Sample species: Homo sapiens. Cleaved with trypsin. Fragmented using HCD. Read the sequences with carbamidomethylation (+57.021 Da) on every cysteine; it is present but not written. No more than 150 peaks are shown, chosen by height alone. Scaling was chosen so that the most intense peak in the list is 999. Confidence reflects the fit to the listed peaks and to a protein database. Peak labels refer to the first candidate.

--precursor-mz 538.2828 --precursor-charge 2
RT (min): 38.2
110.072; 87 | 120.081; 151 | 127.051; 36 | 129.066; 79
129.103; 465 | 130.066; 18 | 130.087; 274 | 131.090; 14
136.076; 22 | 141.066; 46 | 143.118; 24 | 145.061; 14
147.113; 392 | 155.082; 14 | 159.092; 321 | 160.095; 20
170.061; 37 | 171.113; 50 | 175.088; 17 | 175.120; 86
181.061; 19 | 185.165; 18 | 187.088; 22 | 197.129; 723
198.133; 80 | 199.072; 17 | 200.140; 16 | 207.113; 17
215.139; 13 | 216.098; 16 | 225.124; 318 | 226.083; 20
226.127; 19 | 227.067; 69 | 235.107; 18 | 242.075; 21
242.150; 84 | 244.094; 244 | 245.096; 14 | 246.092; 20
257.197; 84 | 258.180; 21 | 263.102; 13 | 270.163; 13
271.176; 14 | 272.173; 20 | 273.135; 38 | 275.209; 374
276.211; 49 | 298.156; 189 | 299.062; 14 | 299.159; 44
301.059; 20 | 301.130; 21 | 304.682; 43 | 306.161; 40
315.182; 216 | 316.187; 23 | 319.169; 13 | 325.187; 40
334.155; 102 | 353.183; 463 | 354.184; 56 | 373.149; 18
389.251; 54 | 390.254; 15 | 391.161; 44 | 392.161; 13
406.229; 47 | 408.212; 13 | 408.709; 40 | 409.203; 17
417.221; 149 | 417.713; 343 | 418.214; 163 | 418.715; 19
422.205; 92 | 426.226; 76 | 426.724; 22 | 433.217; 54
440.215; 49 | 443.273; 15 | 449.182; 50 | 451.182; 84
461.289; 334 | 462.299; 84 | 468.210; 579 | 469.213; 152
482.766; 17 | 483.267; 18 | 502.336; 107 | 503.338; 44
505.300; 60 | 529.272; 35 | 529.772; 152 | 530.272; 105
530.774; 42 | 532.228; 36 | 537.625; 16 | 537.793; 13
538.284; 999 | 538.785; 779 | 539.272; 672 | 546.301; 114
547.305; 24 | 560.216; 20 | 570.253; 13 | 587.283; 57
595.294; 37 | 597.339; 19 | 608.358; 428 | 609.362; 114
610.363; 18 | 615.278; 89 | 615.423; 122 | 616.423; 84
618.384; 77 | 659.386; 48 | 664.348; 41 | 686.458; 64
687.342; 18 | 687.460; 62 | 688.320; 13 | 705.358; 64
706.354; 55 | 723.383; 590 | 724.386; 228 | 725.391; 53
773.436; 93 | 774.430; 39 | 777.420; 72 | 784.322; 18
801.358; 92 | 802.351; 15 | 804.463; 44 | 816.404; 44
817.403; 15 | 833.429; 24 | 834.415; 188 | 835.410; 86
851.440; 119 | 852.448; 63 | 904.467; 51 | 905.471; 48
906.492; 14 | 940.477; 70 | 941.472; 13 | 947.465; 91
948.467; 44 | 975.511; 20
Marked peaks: 147.113 y_1 | 275.209 y_2 | 461.289 y_3 | 608.358 y_4 | 304.682 y_4++ | 723.383 y_5 | 851.440 y_6 | 426.226 y_6++ | 482.766 y_7++ | 225.124 b_2 | 353.183 b_3 | 468.210 b_4 | 615.278 b_5 | 801.358 b_6 | 129.103 y_1-H2O | 130.087 y_1-NH3 | 257.197 y_2-H2O | 258.180 y_2-NH3 | 833.429 y_6-H2O | 834.415 y_6-NH3 | 417.221 y_6-H2O++ | 417.713 y_6-NH3++ | 207.113 b_2-H2O | 451.182 b_4-NH3 | 197.129 a_2 | 325.187 a_3 | 440.215 a_4 | 587.283 a_5 | 529.772 parent-NH3++ | 538.284 parent++ | 216.098 int QD-CO | 235.107 int DF-CO | 242.150 int LQ | 244.094 int QD | 263.102 int DF | 306.161 int FW-CO | 315.182 int WK | 334.155 int FW | 391.161 int QDF | 449.182 int DFW | 120.081 imm(F) | 159.092 imm(W) | 131.090 y_1-NH3 M+1 | 160.095 imm(W) M+1 | 198.133 a_2 M+1 | 226.127 b_2 M+1 | 245.096 int QD M+1 | 276.211 y_2 M+1 | 316.187 int WK M+1 | 354.184 b_3 M+1 | 392.161 int QDF M+1 | 418.214 y_6-NH3++ M+1 | 418.715 y_6-NH3++ M+2 | 426.724 y_6++ M+1 | 469.213 b_4 M+1 | 483.267 y_7++ M+1 | 530.272 parent-NH3++ M+1 | 530.774 parent-NH3++ M+2 | 538.785 parent++ M+1 | 609.362 y_4 M+1 | 610.363 y_4 M+2 | 724.386 y_5 M+1 | 725.391 y_5 M+2 | 852.448 y_6 M+1
Possible peptides:
* (-17.03)-QLQDFWKK (99%)
Molecular formula: C52H74N12O13; Theoretical neutral mass: 1074.5498 Da; Error: +1.1 ppm; Matched intensity: 72%; Cleavages seen: 7 of 7; From protein: Sorting nexin-21 (SNX21, Q969T3); Position in protein: 114-121; Taxon: Homo sapiens; Residues the ladder does not order: none